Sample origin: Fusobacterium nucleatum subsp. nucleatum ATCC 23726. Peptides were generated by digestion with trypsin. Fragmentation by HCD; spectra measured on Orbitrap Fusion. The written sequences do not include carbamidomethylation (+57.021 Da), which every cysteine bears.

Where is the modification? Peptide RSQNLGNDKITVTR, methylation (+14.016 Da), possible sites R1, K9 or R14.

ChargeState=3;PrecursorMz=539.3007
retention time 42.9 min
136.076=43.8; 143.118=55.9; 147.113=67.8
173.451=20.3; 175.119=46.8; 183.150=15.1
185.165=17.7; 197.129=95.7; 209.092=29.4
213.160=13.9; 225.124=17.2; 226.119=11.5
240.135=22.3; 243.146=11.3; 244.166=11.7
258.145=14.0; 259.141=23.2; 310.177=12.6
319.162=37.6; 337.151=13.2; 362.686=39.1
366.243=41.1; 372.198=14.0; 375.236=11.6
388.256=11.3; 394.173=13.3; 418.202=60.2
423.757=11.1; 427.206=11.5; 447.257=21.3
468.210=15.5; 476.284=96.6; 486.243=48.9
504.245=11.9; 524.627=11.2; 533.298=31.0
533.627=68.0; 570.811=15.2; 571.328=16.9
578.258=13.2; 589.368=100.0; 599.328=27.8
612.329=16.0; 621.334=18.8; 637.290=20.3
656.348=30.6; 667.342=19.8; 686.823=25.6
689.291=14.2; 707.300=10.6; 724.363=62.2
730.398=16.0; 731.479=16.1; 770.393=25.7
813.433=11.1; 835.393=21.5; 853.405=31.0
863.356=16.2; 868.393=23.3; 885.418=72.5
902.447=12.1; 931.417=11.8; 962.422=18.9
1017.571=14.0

The modification is located at K9, i.e. RSQNLGNDK(me)ITVTR. It is K9, and not R14, that fits y1 at 175.119, y4 at 476.284 and y5 at 589.368. With the modification on K9 there is a fit to y6^2+ at 366.243, b4 at 486.243 and b8 at 885.418; with it on R1 there is not.

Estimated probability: 0.90
Annotation:
  175.119 y1
  258.145 int DK(me)
  259.141 y2-NH3
  366.243 y6^2+
  372.198 b3
  375.236 y3
  423.757 y7^2+
  476.284 y4
  486.243 b4
  533.298 precursor-H2O^3+
  533.627 precursor-NH3^3+
  570.811 b10^2+
  571.328 a5
  589.368 y5
  599.328 b5
  612.329 b11-H2O^2+
  621.334 b11^2+
  656.348 b6
  730.398 y13^2+
  731.479 y6
  770.393 b7
  868.393 b8-NH3
  885.418 b8
  1017.571 y9